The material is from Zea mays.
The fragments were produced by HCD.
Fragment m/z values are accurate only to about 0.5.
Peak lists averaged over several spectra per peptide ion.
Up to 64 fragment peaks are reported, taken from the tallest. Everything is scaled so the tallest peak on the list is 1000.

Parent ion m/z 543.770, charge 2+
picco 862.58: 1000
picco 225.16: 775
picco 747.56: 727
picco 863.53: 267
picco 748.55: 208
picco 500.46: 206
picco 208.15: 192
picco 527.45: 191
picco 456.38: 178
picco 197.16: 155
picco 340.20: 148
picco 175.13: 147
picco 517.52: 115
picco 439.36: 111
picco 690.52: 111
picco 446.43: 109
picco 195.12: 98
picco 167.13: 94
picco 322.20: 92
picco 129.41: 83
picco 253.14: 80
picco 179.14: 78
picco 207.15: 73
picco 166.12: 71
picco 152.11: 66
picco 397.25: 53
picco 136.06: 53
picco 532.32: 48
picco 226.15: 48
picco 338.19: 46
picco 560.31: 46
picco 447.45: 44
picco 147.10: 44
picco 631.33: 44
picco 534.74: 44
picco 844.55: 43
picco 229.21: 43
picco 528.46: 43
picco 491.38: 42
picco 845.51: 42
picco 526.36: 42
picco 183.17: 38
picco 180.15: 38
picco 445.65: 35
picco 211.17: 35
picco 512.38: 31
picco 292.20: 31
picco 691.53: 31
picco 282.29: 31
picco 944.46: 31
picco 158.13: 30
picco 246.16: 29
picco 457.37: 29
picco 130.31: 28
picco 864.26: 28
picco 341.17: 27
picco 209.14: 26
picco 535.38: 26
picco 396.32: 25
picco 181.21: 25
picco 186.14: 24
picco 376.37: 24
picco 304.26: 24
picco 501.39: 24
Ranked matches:
1. SHDGYAPIAR	secure
Cleavages seen: 8 of 9
Interpreted peaks:
ion	m/z
y1-NH3	158.13
y1	175.13
a2	197.16
b2-H2O	207.15
b2-NH3	208.15
b2	225.16
y2-NH3	229.21
y2	246.16
b3-H2O	322.20
b3	340.20
b4	397.25
y4-NH3	439.36
y4	456.38
y4 iso1	457.37
y9^2	500.46
y5	527.45
y5 iso1	528.46
a5	532.32
b5	560.31
b6	631.33
y6	690.52
y6 iso1	691.53
y7	747.56
y7 iso1	748.55
y8-H2O	844.55
y8	862.58
y8 iso1	863.53